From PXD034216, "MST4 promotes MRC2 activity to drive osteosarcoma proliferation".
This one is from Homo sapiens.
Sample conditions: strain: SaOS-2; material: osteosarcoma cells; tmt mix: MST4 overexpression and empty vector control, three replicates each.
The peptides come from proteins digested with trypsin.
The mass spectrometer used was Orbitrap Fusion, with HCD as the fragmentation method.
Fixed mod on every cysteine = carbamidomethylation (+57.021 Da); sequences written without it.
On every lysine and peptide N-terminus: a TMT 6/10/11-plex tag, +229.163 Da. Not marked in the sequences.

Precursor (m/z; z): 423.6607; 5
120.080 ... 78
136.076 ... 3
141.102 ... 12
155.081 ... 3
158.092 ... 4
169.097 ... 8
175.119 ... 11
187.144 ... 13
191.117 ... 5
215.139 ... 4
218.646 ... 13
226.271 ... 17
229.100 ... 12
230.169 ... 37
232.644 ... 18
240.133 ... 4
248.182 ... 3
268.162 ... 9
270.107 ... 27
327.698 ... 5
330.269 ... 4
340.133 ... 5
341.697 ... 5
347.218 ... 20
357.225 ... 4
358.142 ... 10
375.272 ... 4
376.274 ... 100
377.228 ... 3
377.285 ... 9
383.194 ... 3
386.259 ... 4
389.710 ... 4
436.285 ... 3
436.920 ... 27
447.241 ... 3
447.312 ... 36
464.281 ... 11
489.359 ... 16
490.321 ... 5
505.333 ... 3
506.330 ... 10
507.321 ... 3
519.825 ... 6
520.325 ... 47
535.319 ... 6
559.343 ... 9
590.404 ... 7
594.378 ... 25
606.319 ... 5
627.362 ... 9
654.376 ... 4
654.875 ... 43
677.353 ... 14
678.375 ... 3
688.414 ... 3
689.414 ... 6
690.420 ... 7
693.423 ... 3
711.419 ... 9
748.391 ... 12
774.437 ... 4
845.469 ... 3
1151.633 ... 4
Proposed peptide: PHAFKPGDLVFAK (confidence 0.99)
Modifications: only the fixed ones
Theoretical neutral mass: 2113.2657 Da
Share of listed intensity explained: 65%
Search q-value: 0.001
Organism: Homo sapiens
Measured neutral mass: 2113.267 Da
Annotation:
- 120.080: imm(F)
- 155.081: internal-PG
- 230.169: cleaved tag
- 232.644: b2++
- 268.162: b3++
- 270.107: internal-PGD
- 341.697: b4++
- 347.218: b5+++
- 376.274: y1
- 383.194: internal-PGDL
- 436.285: a2
- 436.920: b8+++
- 447.312: y2
- 464.281: b2
- 505.333: internal-FK
- 507.321: a3
- 520.325: b5++
- 535.319: b3
- 594.378: y3
- 627.362: internal-KPGD
- 654.875: b8++
- 711.419: b9++